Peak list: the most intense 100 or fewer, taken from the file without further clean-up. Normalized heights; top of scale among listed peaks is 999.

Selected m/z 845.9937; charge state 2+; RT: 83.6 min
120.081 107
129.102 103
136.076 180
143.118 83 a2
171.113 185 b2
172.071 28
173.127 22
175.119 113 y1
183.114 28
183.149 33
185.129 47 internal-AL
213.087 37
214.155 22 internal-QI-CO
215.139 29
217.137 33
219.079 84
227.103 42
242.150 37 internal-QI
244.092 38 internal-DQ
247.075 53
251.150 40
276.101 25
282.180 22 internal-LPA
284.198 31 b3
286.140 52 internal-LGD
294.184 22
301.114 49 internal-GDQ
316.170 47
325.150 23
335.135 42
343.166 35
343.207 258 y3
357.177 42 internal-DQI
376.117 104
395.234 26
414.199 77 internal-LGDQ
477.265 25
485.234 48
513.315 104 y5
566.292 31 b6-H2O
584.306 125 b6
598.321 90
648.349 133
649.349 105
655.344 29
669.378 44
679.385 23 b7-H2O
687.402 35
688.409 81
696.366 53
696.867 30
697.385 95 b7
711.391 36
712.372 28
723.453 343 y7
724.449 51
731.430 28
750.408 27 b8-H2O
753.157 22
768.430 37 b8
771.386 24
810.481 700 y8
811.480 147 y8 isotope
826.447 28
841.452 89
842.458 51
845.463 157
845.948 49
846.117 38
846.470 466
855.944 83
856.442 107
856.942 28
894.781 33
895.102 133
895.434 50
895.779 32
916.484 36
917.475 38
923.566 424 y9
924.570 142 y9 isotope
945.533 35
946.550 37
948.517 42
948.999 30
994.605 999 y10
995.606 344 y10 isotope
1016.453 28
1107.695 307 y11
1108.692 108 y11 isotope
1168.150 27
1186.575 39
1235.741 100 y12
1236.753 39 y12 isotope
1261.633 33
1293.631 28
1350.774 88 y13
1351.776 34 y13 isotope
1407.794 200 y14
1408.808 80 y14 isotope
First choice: VALGDQIAISPLGLPAR
Reliability: 99%
Could also be: none
Theoretical neutral mass: 1689.9778 Da
Precursor error: -2.9 ppm
Share of listed intensity explained: 60%
Bond coverage: 12 of 16
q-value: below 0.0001
Protein: Selenocysteine-specific elongation factor (Pden_2825, A1B5W5)
Observed mass: 1689.973 Da
Order not fixed by the main ion series: V1-A2, P11-L12, G13-L14, P15-A16

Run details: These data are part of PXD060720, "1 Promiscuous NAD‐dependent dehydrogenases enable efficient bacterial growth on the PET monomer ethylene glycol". Taxonomy: Paracoccus denitrificans SD1. The sample: material: cells. The digest was prepared with trypsin. The spectra come from Orbitrap Exploris 480, and fragmentation was by HCD.